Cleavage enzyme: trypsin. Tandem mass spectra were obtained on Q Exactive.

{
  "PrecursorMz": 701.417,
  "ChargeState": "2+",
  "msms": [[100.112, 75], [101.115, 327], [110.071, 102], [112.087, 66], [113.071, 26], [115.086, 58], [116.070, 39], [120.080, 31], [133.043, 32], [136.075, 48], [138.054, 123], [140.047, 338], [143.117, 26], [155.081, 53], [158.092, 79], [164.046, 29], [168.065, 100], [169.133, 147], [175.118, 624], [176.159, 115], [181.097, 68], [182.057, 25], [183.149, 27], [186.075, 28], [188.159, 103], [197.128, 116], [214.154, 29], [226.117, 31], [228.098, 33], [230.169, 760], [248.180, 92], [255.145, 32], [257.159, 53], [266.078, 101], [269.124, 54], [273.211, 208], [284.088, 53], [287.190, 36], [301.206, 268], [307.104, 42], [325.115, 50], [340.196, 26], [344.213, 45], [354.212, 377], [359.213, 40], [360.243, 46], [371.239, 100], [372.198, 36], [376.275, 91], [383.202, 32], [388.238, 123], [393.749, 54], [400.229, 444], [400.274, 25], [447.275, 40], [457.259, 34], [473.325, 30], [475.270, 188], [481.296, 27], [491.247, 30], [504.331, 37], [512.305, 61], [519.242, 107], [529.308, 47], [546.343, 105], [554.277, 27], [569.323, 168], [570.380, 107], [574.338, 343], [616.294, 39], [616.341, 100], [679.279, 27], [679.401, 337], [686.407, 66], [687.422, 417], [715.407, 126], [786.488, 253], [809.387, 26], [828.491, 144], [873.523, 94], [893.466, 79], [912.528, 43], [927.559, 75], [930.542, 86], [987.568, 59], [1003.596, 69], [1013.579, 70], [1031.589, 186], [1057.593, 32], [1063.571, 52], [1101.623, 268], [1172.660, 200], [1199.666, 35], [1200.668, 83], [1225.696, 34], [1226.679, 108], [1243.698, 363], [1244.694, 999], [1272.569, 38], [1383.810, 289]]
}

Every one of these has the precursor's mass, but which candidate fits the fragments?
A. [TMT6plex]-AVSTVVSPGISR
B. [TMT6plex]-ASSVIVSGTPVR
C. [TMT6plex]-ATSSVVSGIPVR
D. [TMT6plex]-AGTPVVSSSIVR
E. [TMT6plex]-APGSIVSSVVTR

B
b and y ions with a match: 10 for A, 17 for B, 5 for C, 3 for D and 3 for E.

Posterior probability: 99%
Assignments: 112.087 -> immonium R-NH3; 158.092 -> y1-NH3; 175.118 -> y1; 230.169 -> intact tag; 257.159 -> y2-NH3; 273.211 -> a1; 301.206 -> b1; 354.212 -> y3-NH3; 360.243 -> a2; 371.239 -> y3; 388.238 -> b2; 447.275 -> a3; 457.259 -> b3-H2O; 475.270 -> b3; 529.308 -> y5; 546.343 -> a4; 574.338 -> b4; 616.341 -> y6; 687.422 -> b5; 715.407 -> y7; 786.488 -> b6; 828.491 -> y8; 873.523 -> b7; 912.528 -> b8-H2O; 927.559 -> y9; 930.542 -> b8; 1003.596 -> a9; 1013.579 -> b9-H2O; 1031.589 -> b9; 1101.623 -> y11